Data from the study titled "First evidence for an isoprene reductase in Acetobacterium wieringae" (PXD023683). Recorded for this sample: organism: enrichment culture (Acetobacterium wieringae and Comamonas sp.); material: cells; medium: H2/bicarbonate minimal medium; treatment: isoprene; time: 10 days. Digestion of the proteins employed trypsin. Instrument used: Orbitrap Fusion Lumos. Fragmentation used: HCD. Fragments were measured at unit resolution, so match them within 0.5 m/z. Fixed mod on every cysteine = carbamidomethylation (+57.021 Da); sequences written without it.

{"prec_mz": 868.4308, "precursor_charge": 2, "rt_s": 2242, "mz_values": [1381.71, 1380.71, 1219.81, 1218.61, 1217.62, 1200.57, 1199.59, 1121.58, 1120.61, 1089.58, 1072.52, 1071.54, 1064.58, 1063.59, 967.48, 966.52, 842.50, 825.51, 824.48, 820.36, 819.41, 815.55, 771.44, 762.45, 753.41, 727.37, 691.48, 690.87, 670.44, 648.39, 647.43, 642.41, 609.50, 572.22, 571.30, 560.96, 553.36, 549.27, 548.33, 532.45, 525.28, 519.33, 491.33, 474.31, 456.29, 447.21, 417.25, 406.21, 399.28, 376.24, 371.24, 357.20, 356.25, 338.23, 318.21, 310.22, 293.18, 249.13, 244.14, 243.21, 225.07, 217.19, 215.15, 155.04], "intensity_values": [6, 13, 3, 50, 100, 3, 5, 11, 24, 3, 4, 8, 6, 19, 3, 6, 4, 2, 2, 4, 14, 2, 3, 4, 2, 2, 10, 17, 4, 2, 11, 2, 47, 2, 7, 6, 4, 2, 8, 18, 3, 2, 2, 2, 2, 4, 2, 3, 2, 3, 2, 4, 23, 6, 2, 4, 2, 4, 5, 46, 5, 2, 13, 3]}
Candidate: ELIYPGPFGDVTAGGDK [99%]
Modifications: none | Monoisotopic mass: 1734.8465 Da | Precursor error: +0.3 ppm | Intensity explained: 85% | Neutral mass: 1734.847 Da | Stretches of unproven order: E1-L2, G14-K17
Fragment ions:
- 215.15: a2
- 225.07: b2-H2O
- 243.21: b2
- 338.23: b3-H2O
- 356.25: b3
- 357.20: b3 13C
- 376.24: y4
- 447.21: y5
- 491.33: a4
- 519.33: b4
- 532.45: y11(2+)
- 548.33: y6
- 549.27: y6 13C
- 560.96: y12(2+)
- 609.50: y13(2+)
- 647.43: y7
- 648.39: y7 13C
- 690.87: y14(2+)
- 753.41: b7-NH3
- 762.45: y8
- 819.41: y9
- 820.36: y9 13C
- 966.52: y10
- 967.48: y10 13C
- 1063.59: y11
- 1064.58: y11 13C
- 1071.54: b10-H2O
- 1072.52: b10-H2O 13C
- 1089.58: b10
- 1120.61: y12
- 1121.58: y12 13C
- 1199.59: y13-H2O
- 1217.62: y13
- 1218.61: y13 13C
- 1380.71: y14
- 1381.71: y14 13C